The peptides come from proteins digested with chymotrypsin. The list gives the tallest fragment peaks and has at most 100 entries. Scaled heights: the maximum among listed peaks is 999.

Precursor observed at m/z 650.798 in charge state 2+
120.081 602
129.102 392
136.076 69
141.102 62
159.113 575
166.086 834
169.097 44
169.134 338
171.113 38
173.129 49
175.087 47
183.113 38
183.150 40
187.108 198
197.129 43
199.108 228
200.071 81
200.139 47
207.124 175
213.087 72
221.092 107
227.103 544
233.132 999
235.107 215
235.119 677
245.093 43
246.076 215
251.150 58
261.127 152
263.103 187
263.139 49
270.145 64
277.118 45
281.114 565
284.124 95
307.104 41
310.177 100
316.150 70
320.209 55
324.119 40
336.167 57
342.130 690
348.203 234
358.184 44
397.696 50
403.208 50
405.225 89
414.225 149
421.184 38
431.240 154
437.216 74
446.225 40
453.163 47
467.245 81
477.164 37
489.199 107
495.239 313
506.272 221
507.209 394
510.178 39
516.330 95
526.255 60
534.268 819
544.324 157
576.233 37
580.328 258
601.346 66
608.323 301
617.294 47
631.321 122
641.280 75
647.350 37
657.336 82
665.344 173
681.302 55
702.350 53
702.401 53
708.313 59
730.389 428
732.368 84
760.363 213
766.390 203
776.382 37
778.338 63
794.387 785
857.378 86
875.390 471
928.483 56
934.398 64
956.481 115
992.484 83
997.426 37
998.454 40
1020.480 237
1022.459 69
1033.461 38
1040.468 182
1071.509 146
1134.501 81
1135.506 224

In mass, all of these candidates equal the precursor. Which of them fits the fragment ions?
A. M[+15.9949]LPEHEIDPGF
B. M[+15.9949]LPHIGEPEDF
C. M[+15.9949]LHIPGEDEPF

M[+15.9949]LPHIGEPEDF, candidate B. Matches (b and y ions) = 5 for A, 14 for B and 10 for C.

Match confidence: secure
Matched peaks:
imm(F)	120.08
y1	166.09
b2-CH4SO	197.13
a2	233.13
b2	261.13
y2-H2O	263.10
y2	281.11
int. GEP	284.12
int. PED-H2O	324.12
int. PED	342.13
int. LPH	348.20
b3	358.18
b7 2+	397.70
int. PHIG	405.23
b4-CH4SO	431.24
b8-H2O 2+	437.22
b8 2+	446.23
a4	467.25
y4-H2O	489.20
b4	495.24
y4	507.21
int. PHIGE	534.27
b5-CH4SO	544.32
a5	580.33
b6-CH4SO	601.35
b5	608.32
int. PHIGEP	631.32
b6	665.34
b7-CH4SO	730.39
a7	766.39
b7-H2O	776.38
b7	794.39
b9-CH4SO	956.48
a9	992.48
b9	1020.48
y9-H2O	1022.46
y9	1040.47
b10-CH4SO	1071.51
b10	1135.51